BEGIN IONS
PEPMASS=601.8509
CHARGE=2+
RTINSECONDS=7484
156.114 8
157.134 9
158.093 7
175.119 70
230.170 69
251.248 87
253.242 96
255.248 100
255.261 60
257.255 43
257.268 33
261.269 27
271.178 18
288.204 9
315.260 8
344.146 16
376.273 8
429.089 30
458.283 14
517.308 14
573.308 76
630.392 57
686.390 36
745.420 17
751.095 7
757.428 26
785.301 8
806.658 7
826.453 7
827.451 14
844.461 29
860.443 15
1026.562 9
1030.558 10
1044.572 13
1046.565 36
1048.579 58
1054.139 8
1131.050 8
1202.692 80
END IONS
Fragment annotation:
y1 175.12
y2 288.20
y5 517.31
y6 630.39
y7 745.42
y8 860.44
b2 458.28
b3 573.31
b4 686.39
b5 757.43
b6 844.46
y1-NH3 158.09
y2-NH3 271.18
b6-H2O 826.45
a1 315.26
precursor 1202.69
int. N[Deamidated]DL 344.15
intact tag 230.17
Putative peptide: [TMT6plex]-LN[Deamidated]DLASAIR
P(correct): 0.99
PTMs: a TMT 6/10/11-plex tag on the N-terminus and deamidation on N2
Chemical formula: C49[13C]4H92N13[15N]O17
Precursor error: +0.3 ppm
Explained intensity: 46%
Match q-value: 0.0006
Observed mass: 1201.687 Da

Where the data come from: Source species: Cyprinodon variegatus. The sample: run type: fraction series; material: liver; sex: male; TMT mix: 5 ethinyl estradiol 100 ng/L pools and 5 solvent control (DMSO) pools; time: 7 days exposure. Proteins were subjected to digestion with trypsin. These spectra were measured on LTQ Orbitrap Elite.